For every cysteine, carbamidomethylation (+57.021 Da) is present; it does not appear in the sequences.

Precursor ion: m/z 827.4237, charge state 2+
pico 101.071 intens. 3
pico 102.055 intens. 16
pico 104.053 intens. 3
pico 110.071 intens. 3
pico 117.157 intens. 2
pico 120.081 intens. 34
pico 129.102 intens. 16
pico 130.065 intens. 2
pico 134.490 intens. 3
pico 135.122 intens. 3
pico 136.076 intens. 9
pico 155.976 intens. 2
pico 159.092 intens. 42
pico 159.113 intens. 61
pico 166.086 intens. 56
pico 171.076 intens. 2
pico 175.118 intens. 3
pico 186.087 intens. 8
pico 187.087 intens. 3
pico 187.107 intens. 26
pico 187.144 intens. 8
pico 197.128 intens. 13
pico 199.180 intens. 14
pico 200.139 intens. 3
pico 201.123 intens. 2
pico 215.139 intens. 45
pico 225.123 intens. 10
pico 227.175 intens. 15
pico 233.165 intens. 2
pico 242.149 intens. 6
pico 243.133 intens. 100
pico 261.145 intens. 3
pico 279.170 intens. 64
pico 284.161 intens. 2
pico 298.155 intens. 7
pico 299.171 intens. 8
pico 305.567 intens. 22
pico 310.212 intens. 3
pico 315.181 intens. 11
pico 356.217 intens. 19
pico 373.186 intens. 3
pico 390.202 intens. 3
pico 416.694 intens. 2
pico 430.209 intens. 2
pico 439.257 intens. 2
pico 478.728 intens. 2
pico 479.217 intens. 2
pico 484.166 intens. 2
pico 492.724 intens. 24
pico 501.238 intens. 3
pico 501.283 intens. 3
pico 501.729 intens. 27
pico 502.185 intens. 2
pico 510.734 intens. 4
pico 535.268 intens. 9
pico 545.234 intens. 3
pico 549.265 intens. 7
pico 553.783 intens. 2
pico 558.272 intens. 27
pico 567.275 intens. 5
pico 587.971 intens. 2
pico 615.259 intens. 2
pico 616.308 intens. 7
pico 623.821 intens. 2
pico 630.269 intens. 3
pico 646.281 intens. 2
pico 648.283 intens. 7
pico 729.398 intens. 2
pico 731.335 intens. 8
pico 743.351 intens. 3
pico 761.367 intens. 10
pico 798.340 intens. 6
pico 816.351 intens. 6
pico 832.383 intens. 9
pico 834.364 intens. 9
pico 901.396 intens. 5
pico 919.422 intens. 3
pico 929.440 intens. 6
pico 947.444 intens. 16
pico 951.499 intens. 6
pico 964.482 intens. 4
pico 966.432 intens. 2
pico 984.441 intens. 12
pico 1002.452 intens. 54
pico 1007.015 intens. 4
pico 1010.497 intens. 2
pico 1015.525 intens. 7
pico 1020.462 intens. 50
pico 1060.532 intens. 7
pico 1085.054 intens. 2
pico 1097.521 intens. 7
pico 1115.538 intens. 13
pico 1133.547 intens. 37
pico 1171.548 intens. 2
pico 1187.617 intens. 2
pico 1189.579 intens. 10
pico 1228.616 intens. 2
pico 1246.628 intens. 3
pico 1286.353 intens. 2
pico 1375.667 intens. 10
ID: SVWKDDTSTILELF
ID confidence: 99%
Mods: none | Molecular formula: C76H116N16O25 | Calculated monoisotopic mass: 1652.8298 Da | Precursor mass error: +1.9 ppm | Backbone bonds with an ion: 12 of 13 | Taxon: Mus musculus | Observed mass: 1652.833 Da | Cleavage: one end was not made by the enzyme | Order not shown by the fragments: S1-V2
Identified fragments: 102.06 is immonium E | 120.08 is immonium F | 159.09 is immonium W | 159.11 is a2 | 166.09 is y1 | 187.11 is b2 | 187.14 is internal TI-28 | 197.13 is internal TI-18 | 199.18 is internal IL-28 | 215.14 is internal TI | 225.12 is internal LE-18 | 227.18 is internal IL | 243.13 is internal LE | 279.17 is y2 | 315.18 is internal WK | 356.22 is internal ILE | 373.19 is b3 | 390.20 is y3-18 | 416.69 is b7^2 | 430.21 is internal WKD | 501.28 is b4 | 501.73 is b9-18^2 | 510.73 is b9^2 | 545.23 is internal WKDD | 558.27 is b10-18^2 | 567.28 is b10^2 | 616.31 is b5 | 623.82 is b11^2 | 731.34 is b6 | 832.38 is b7 | 901.40 is b8-18 | 919.42 is b8 | 1002.45 is b9-18 | 1020.46 is b9 | 1115.54 is b10-18 | 1133.55 is b10 | 1228.62 is b11-18 | 1246.63 is b11 | 1375.67 is b12

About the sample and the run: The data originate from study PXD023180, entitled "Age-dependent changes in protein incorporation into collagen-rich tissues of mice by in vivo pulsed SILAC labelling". The sample originates from Mus musculus. Conditions of this sample: treatment: pulsed SILAC heavy lysine diet. Protein cleavage by trypsin. For these spectra the fragmentation method was HCD.